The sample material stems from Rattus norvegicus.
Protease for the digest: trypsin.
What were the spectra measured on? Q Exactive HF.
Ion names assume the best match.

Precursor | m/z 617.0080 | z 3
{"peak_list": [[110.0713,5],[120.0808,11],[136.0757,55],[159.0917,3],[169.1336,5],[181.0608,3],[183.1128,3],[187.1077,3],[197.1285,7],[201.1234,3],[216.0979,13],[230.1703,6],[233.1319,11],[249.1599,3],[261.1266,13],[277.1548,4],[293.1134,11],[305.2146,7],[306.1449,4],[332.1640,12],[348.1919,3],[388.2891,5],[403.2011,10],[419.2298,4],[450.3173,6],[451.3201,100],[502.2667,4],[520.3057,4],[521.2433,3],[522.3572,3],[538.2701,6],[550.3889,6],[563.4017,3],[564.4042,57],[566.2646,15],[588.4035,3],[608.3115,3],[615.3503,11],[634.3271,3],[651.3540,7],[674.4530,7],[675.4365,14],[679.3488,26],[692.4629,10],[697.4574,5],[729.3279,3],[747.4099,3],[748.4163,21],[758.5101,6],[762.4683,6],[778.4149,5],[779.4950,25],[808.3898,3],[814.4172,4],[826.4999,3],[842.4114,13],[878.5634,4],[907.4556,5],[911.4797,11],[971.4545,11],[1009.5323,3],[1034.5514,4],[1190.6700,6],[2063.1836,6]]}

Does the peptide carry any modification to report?
Yes, the peptide bears oxidation on M1 and a TMTpro tag on K13.

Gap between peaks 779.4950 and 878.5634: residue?
The observed gap, 99.0684, agrees with the residue mass of valine (V), 99.0684.

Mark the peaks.
y1 +K[TMTpro] (451.3201), y2 +L (564.4042), y3 +Q (692.4629), y4 +S (779.4950), y5 +V (878.5634), b2 +M[Oxidation]L (261.1266), b3 +A (332.1640), b4 +A (403.2011), b5 +Y (566.2646), b6 +L (679.3488), b7 +Y (842.4114), b8 +E (971.4545), y3-H2O (674.4530), y3-NH3 (675.4365), y4-NH3 (762.4683), b2-CH4SO (197.1285), b5-CH4SO (502.2667), b6-CH4SO (615.3503), b7-CH4SO (778.4149), b8-CH4SO (907.4556), a2 (233.1319), a5 (538.2701), a6 (651.3540), a7 (814.4172), int(VS) (187.1077), int(SQ) (216.0979), int(YL-CO) (249.1599), int(YL) (277.1548), int(YE) (293.1134), int(AAY) (306.1449), int(AYL) (348.1919), int(LAAY) (419.2298), immonium Y (136.0757), intact tag (305.2146)

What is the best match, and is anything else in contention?
1. M[Oxidation]LAAYLYEVSQLK[TMTpro]: 99%

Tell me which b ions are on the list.
b2, b3, b4, b5, b6, b7 and b8.

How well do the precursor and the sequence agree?
m/z (calc) = 617.0082; error = -0.3 ppm.

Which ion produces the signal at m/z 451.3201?
m/z 451.3201 is assigned as y1, that is, the last residue (K), charge 1+.

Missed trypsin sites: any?
No missed sites.